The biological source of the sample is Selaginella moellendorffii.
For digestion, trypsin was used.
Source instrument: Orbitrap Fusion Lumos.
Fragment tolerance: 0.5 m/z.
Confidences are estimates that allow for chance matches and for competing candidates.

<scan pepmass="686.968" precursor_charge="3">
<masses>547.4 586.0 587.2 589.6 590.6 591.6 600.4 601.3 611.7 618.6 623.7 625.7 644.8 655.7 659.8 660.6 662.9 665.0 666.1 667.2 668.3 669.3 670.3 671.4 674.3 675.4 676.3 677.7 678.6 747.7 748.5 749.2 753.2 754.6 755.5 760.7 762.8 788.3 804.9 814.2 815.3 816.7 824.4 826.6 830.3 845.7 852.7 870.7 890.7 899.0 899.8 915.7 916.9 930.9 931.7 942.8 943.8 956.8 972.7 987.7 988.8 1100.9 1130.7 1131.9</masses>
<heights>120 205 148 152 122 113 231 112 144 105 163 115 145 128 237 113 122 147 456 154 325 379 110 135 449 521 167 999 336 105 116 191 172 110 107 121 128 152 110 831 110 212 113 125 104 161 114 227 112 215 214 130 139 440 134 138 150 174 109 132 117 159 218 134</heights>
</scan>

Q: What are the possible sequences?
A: M[Oxidation]DGLMATHDQETLDYFR
Probability correct: 85%
Close rivals: MDGLM[Oxidation]ATHDQETLDYFR (15%)
The fragments leave the site open.

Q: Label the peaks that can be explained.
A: 600.4: y(4) | 601.3: y(4) M+1 | 748.5: y(12)++ | 814.2: y(6) or y(13)++ | 870.7: y(14)++ | 899.0: y(15)++ | 942.8: b(16)++ | 956.8: y(16)++

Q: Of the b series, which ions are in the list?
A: b16.